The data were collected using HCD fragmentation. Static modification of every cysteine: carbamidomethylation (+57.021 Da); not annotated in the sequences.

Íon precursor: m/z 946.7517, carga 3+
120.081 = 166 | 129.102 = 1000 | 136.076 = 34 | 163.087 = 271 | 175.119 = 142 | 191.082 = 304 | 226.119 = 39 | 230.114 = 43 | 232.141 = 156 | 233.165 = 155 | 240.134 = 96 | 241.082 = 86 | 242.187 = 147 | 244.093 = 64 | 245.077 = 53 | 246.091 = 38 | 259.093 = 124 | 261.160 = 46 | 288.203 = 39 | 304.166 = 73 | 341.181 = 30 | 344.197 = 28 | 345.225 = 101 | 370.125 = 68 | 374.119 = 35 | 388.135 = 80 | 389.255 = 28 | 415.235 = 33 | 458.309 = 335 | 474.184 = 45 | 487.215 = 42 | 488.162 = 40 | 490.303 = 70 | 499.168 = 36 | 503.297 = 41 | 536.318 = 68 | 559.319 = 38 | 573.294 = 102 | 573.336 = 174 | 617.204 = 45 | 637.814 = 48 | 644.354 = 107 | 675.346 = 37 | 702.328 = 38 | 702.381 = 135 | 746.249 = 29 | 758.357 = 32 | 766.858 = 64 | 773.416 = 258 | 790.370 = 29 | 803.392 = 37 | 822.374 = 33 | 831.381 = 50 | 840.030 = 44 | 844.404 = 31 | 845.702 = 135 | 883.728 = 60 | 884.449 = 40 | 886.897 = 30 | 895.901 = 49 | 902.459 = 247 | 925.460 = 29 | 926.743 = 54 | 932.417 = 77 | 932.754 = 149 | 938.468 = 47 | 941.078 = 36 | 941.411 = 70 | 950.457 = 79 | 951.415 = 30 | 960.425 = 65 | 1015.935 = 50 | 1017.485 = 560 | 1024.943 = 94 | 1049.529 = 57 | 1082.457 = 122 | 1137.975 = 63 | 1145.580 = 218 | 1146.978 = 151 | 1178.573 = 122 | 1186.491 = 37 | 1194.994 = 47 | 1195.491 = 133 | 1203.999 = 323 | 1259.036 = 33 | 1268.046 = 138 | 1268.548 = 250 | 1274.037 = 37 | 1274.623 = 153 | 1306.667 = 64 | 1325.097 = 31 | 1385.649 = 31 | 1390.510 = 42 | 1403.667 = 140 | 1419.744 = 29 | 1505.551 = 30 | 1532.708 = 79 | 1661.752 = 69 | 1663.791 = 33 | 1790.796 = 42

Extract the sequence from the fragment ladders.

For the precursor at m/z 946.7517 in charge state 3+, the neutral mass is 2837.233 Da.

y series, C-terminal end first, starting from the mass of water plus a proton (19.018):
y1 175.119: +156.101 = R
y2 232.141: +57.022 = G
y3 345.225: +113.084 = L/I
y4 458.309: +113.084 = L/I
y5 573.336: +115.027 = D
y6 702.381: +129.045 = E
y7 773.416: +71.035 = A
y8 902.459: +129.043 = E
y9 1017.485: +115.026 = D
y10 1145.580: +128.095 = K
y11 1274.623: +129.043 = E
y12 1403.667: +129.044 = E
y13 1532.708: +129.041 = E
y14 1661.752: +129.044 = E
y15 1790.796: +129.044 = E
Delta (MH+ - last y): 1047.44 = an open gap

b series, read from the N-terminus, starting from a proton (1.007):
b1 191.082: +190.075 = F with the terminal +43.01
b2 304.166: +113.084 = L/I
b? 675.346: +371.180 = an open gap
b? 790.370: +115.024 = D

b 790.370 plus y 1790.796 differs from the neutral mass plus two protons by 258.08 = maybe E + E

These steps get as far as [+43.0058]-FL<gap 371.180>D<gap 258.08>EEEEEKDEAEDLLGR, leaving the gaps open. L is written for L/I.

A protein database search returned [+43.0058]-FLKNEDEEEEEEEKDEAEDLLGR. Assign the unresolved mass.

KNE accounts for the 371.180 gap (calc. 371.180).
EE accounts for the 258.08 gap (calc. 258.085).
The peptide's calculated mass is 2837.236 Da.

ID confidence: confident, 99%
Explained peaks: 1017.485: y9, 458.309: y4, 1203.999: y20^2, 191.082: b1, 163.087: a1, 773.416: y7, 1268.548: y21^2 M+1, 902.459: y8, 1145.580: y10, 573.336: y5, 120.081: immonium F, 232.141: y2, 1274.623: y11, 1146.978: y19^2, 242.187: internal-LK, 175.119: y1, 1403.667: y12, 1268.046: y21^2, 845.702: y21^3, 702.381: y6, 1195.491: y20-17^2, 259.093: internal-EE, 1082.457: y18^2, 573.294: y10^2, 345.225: y3, 1024.943: y17^2, 241.082: internal-EE-18, 388.135: internal-EEE, 1532.708: y13, 304.166: b2, 941.411: precursor-17^3 M+1, 1661.752: y14, 370.125: internal-EEE-18, 960.425: y16^2, 766.858: y13^2, 244.093: internal-NE, 1137.975: y19-18^2, 245.077: internal-ED, 1015.935: y17-18^2, 831.381: y14^2, 895.901: y15^2, 637.814: y11^2, 1194.994: y20-18^2, 487.215: internal-KNED, 1790.796: y15, 884.449: y8-18, 488.162: internal-NEDE, 675.346: b5, 941.078: precursor-17^3, 374.119: internal-EDE, 1259.036: y21-18^2, 822.374: y14-18^2, 415.235: b3-17, 1385.649: y12-18, 886.897: y15-18^2, 951.415: y16-18^2, 790.370: b6